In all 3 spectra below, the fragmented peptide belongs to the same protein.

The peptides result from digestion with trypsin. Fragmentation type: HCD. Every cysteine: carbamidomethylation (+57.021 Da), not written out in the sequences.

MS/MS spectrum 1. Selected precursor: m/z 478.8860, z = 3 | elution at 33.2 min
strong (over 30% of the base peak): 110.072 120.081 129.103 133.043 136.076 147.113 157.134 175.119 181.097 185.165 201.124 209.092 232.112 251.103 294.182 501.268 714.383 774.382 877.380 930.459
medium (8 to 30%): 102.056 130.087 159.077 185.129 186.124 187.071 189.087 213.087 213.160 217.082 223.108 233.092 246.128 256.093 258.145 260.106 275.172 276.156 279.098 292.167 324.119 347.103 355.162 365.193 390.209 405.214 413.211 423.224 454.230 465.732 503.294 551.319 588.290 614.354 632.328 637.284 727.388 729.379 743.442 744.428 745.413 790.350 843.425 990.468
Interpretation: EPDYSEYKEFK, firm
Fragment matches:
a1 102.06
imm F 120.08
y1-H2O 129.10
y1-NH3 130.09
imm Y 136.08
y1 147.11
b2-H2O 209.09
y2 294.18
b3-H2O 324.12
y3-H2O 405.21
y6-H2O++ 413.21
y3 423.22
y7++ 465.73
y4 551.32
y5 714.38
y6 843.43
y7 930.46

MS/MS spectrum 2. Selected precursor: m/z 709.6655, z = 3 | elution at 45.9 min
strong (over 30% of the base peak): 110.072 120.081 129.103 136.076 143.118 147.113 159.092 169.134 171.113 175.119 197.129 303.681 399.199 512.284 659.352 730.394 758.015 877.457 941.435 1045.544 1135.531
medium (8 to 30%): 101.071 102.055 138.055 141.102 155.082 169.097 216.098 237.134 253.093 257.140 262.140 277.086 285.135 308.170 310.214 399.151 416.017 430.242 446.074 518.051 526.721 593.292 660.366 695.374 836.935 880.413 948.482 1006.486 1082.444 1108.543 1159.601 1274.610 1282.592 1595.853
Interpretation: VAM[Oxidation]EDYKDNPAFAFLHDK, firm
Fragment matches:
imm E 102.06
imm H 110.07
imm F 120.08
y1-H2O 129.10
imm Y 136.08
int(PA-CO) 141.10
a2 143.12
y1 147.11
int(PA) 169.10
b2 171.11
int(HD) 253.09
y2 262.14
int(M[Oxidation]E) 277.09
y3 399.20
y4 512.28
y5 659.35
y6 730.39
y7 877.46
y9 1045.54
b9 1082.44
y10 1159.60
y11 1274.61

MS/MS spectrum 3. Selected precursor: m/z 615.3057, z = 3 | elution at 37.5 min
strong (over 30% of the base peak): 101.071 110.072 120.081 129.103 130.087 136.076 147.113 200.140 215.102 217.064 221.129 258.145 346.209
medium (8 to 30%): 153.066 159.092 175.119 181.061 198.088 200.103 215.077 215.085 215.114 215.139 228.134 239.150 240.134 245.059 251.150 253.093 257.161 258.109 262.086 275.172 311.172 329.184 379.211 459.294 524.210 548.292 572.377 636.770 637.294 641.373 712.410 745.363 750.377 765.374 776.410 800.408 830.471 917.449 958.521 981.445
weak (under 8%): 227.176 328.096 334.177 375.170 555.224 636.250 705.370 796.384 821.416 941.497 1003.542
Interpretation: M[Oxidation]NM[Oxidation]NILHQEELIAQK, firm
Fragment matches:
imm Q 101.07
imm H 110.07
y1-H2O 129.10
y1-NH3 130.09
y1 147.11
b2-CH4SO 198.09
b2-NH3 245.06
y2-H2O 257.16
y2-NH3 258.15
b2 262.09
y2 275.17
y3-NH3 329.18
y3 346.21
int(M[Oxidation]NI) 375.17
int(LHQ) 379.21
y4 459.29
int(HQEE) 524.21
y9++ 548.29
y5 572.38
b5 636.25
b10++ 636.77
y7 830.47
y8-NH3 941.50
y8 958.52

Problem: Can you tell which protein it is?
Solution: SURP and G-patch domain-containing protein 1 (SUGP1, Q8IWZ8, Homo sapiens).

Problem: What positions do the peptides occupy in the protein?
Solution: MNMNILHQEELIAQK (28-42), VAMEDYKDNPAFAFLHDK (209-226), EPDYSEYKEFK (549-559).

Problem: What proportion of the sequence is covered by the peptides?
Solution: Covered: 44 of 645 residues = 7%.